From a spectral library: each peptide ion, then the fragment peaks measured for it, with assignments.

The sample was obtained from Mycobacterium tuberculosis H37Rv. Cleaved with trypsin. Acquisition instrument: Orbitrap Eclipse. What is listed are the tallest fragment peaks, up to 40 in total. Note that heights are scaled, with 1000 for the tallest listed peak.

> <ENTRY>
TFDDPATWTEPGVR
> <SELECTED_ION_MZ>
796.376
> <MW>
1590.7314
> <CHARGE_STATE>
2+
1. 119.0493:167
2. 120.0810:125 immonium F
3. 129.1019:92
4. 133.0647:99
5. 136.0754:114
6. 173.1290:76
7. 175.1192:204 y1
8. 181.6640:185
9. 221.1285:792 a2
10. 244.1660:80
11. 249.1241:225 b2
12. 254.1492:125 PGV internal
13. 310.2129:93
14. 364.1499:101 b3
15. 378.1336:77
16. 428.2625:566 y4
17. 479.1760:138 b4
18. 548.2864:76 y10-H2O(2+)
19. 548.7914:82 y10-H2O(2+)+i
20. 557.2979:233
21. 557.7919:141
22. 572.2952:168
23. 604.2962:293
24. 658.3546:502 y6
25. 661.3274:80
26. 774.9185:81
27. 787.8815:108
28. 844.4357:586 y7
29. 945.4797:541 y8
30. 1016.5251:281 y9
31. 1079.5636:78
32. 1108.5387:139
33. 1109.5568:85
34. 1113.5690:1000 y10
35. 1143.5802:219
36. 1183.5295:89
37. 1207.5759:173
38. 1208.5950:81
39. 1228.5970:180 y11
40. 1343.6262:296 y12
Est. probability: 99%

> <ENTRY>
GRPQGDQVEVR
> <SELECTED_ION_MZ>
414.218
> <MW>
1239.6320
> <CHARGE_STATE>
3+
1. 115.0870:134
2. 120.0813:295
3. 129.1025:439
4. 158.0927:207 y1-NH3
5. 159.1131:1000
6. 175.1194:643 y1
7. 183.1133:250
8. 197.1038:620 b2-NH3
9. 201.1241:107
10. 214.1303:426 b2
11. 216.0988:147 DQ-CO internal
12. 226.1199:198 PQ internal
13. 244.0935:231 DQ internal
14. 257.1616:176 y2-NH3
15. 274.1882:984 y2
16. 328.2087:150
17. 379.6839:132
18. 385.2213:329 y3-H2O
19. 398.1681:140 PQGD internal
20. 403.2307:947 y3
21. 411.2467:152 a4
22. 439.2416:278 b4
23. 468.2690:129 a5
24. 479.2344:172 b5-NH3
25. 496.2623:201 b5
26. 502.2994:599 y4
27. 518.2928:113
28. 534.2668:156
29. 539.3058:115
30. 585.3721:541
31. 594.2626:109 b6-NH3
32. 605.3255:169
33. 606.3293:183
34. 611.2900:691 b6
35. 613.3307:481 y5-NH3
36. 628.3158:214
37. 630.3568:201 y5
38. 739.3492:265 b7
39. 809.4139:146
40. 810.4144:221
Est. probability: 99%

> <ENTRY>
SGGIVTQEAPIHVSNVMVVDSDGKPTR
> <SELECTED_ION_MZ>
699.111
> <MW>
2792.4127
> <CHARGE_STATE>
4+
1. 175.1189:150 y1
2. 181.6555:128
3. 185.1650:149
4. 201.1232:188
5. 202.0828:195 b3
6. 229.1185:205
7. 287.1724:370 a4
8. 300.1557:127
9. 315.1669:257 b4
10. 344.1462:694
11. 373.2179:123 y3
12. 415.1838:328
13. 528.2701:138
14. 558.3372:152 y5
15. 578.2693:124
16. 635.7869:297
17. 659.3416:154
18. 685.3203:530
19. 689.8717:128
20. 734.8536:1000
21. 754.7170:146
22. 760.3928:190 y7
23. 784.3893:895
24. 787.4088:437
25. 794.0717:229 y22(3+)
26. 819.4052:151
27. 819.9064:895
28. 827.4252:194
29. 870.9434:127 y16(2+)
30. 875.4222:352 y8
31. 876.4424:281
32. 924.4673:231
33. 933.9637:193
34. 974.4899:304 y9
35. 976.0074:341 y18(2+)
36. 1012.0287:132
37. 1073.5609:238 y10
38. 1076.5502:167
39. 1204.5985:143 y11
40. 1270.5631:132
Est. probability: 99%

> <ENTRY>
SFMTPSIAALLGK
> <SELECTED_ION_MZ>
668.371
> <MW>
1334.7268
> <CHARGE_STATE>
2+
1. 120.0807:140 immonium F
2. 136.0756:78
3. 163.1115:126
4. 175.1192:84
5. 181.6543:85
6. 204.1343:85 y2
7. 205.1006:85 MT-CO internal
8. 207.1127:1000 a2
9. 233.0952:172 MT internal
10. 235.1077:500 b2
11. 317.2196:85 y3
12. 341.0193:86
13. 343.0160:82
14. 359.0283:83
15. 366.1487:123 b3
16. 421.3230:132
17. 422.3074:149
18. 430.3007:93 y4
19. 435.2774:294 y9(2+)
20. 439.3319:105
21. 440.2514:106 PSIAA internal
22. 465.3126:495
23. 467.1999:177 b4
24. 483.3233:609
25. 484.3922:142
26. 501.3344:940 y5
27. 502.3444:349
28. 553.3369:121 PSIAAL internal
29. 572.3746:134 y6
30. 588.3843:109
31. 589.3730:112
32. 606.3951:420
33. 614.3560:114
34. 624.4058:220
35. 632.3745:470
36. 650.3848:831
37. 772.4941:102 y8
38. 869.5463:920 y9
39. 970.5930:251 y10
40. 1101.6329:158 y11
Est. probability: 99%

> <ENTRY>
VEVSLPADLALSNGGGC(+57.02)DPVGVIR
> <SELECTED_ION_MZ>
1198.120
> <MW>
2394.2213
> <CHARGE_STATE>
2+
1. 175.1187:96 y1
2. 181.6614:83
3. 201.1234:162 a2
4. 229.1182:344 b2
5. 282.1815:143 LPA internal
6. 284.1243:211 PAD internal
7. 288.2027:97 y2
8. 297.1811:52
9. 298.1397:86 EVS-H2O internal
10. 300.1546:39 ADL internal
11. 316.1515:43 EVS internal
12. 328.1877:86 b3
13. 369.2146:72 SLPA internal
14. 396.2492:40
15. 397.2089:303 b4-H2O
16. 411.2245:213
17. 415.2210:107 b4
18. 429.2344:104 EVSL internal
19. 440.2508:63
20. 444.2948:158 y4
21. 468.2481:138 PADLA internal
22. 500.3087:56
23. 510.2919:73 b5-H2O
24. 541.3726:53
25. 553.3386:41
26. 579.3130:53
27. 581.3309:93 PADLAL internal
28. 640.4152:1000 y6
29. 650.3493:59
30. 755.4424:40 y7
31. 915.4698:48 y8
32. 934.4670:54 y19(2+)
33. 934.9729:103 y19(2+)+i
34. 1029.5099:96 y10
35. 1086.5371:146 y11
36. 1200.5800:143 y12
37. 1287.6110:346 y13
38. 1400.6946:153 y14
39. 1471.7380:107 y15
40. 1868.9344:42
Est. probability: 99%

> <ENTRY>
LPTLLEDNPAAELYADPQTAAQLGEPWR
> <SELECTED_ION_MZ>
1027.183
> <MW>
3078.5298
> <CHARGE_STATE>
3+
1. 136.0754:262 immonium Y
2. 175.1193:295 y1
3. 181.6649:433
4. 226.1189:309 PQ internal
5. 309.1566:167 PQT-H2O internal
6. 327.1657:140 PQT internal
7. 350.1359:162 YAD internal
8. 371.2413:356
9. 410.3061:151
10. 428.3182:162
11. 444.3152:168
12. 446.3299:309
13. 458.2525:1000 y3
14. 497.2707:252
15. 497.7694:360
16. 532.7855:436
17. 538.3649:138 b5
18. 568.3040:406
19. 587.2946:152 y4
20. 613.3856:304
21. 633.3233:179
22. 644.3173:729 y5
23. 669.3533:219
24. 677.3505:296 y12(2+)
25. 677.8512:332 y12(2+)+i
26. 757.4021:407 y6
27. 885.4600:215 y7
28. 896.4719:791 b8
29. 956.4931:592 y8
30. 1128.5811:405 y10
31. 1129.5778:435 y10+i
32. 1135.5933:195 b11
33. 1136.5905:212 b11+i
34. 1264.6392:426 b12
35. 1353.6920:903 y12
36. 1354.6949:997 y12+i
37. 1378.7100:177
38. 1468.7245:249 y13
39. 1469.7035:199
40. 1540.7805:205 b14
Est. probability: 98%